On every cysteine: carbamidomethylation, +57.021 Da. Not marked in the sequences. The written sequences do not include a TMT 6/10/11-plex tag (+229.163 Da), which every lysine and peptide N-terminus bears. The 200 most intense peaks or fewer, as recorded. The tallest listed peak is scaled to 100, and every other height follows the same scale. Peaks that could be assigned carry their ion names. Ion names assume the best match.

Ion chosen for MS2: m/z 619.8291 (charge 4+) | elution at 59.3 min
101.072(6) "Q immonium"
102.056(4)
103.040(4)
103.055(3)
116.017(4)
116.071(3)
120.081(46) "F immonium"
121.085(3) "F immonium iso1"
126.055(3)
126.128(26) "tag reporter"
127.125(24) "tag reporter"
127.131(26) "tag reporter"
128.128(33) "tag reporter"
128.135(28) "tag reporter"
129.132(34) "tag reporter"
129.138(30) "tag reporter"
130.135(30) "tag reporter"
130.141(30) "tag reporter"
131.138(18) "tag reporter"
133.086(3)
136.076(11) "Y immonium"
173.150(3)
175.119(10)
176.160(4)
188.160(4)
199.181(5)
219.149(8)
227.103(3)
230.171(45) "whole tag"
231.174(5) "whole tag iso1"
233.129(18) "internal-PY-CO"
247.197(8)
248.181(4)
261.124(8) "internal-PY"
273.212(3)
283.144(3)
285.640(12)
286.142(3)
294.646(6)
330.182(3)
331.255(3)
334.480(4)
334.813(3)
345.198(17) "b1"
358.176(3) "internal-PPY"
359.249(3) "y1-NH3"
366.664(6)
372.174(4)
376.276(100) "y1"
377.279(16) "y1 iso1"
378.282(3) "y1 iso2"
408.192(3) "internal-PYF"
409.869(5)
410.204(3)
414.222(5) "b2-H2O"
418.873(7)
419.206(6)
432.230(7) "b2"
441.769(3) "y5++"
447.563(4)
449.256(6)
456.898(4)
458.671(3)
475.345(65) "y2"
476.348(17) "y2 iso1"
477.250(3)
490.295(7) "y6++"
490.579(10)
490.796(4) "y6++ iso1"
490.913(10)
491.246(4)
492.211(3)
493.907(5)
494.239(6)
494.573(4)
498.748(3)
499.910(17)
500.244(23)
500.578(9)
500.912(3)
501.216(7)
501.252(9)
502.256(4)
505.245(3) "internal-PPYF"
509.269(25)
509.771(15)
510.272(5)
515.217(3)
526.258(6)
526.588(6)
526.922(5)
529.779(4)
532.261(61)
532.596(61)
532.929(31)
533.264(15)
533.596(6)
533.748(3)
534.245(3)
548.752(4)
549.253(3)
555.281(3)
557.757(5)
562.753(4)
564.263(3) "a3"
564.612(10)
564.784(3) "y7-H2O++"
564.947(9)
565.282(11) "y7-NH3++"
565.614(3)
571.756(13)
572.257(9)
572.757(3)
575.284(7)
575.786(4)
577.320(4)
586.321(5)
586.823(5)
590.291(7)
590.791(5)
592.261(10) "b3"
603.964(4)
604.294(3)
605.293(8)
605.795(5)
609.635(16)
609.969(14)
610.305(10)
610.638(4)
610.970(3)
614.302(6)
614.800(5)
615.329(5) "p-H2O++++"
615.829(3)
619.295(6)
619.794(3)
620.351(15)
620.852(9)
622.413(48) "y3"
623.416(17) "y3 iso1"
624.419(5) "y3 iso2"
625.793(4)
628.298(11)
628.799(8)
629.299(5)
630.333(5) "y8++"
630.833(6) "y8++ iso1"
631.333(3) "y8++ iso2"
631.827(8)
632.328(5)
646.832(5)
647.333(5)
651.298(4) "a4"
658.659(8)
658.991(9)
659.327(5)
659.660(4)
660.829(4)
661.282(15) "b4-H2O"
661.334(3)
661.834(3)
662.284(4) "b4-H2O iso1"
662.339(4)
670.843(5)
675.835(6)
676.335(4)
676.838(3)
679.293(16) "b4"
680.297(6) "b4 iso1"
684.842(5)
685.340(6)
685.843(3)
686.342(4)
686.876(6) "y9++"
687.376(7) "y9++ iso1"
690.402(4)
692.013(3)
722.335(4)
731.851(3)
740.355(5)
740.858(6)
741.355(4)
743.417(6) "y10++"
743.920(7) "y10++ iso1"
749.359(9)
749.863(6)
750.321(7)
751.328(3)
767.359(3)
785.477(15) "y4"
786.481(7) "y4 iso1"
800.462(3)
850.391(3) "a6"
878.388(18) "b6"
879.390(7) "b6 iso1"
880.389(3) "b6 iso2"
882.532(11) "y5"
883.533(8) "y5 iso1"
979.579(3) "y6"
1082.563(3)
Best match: DSCSAQILILEPPYFVK with a calcium ion in place of two protons (+37.947 Da); the site is not settled (probable, 90%)
Species: Mus musculus | Precursor neutral mass: 2475.287 Da

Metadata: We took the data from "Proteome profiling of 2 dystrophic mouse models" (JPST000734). The sample originates from Mus musculus. Experimental condition: strain: C57BL/6 background; material: tibialis anterior muscle; health: mixed: healthy and Duchenne muscular dystrophy models; time: 16 weeks of age; multiplexed genotypes: wild type, mdx, mdx52 (3 mice each); fraction: IEF fraction 39. Proteins were cut into peptides with trypsin. Acquisition: HCD on Q Exactive.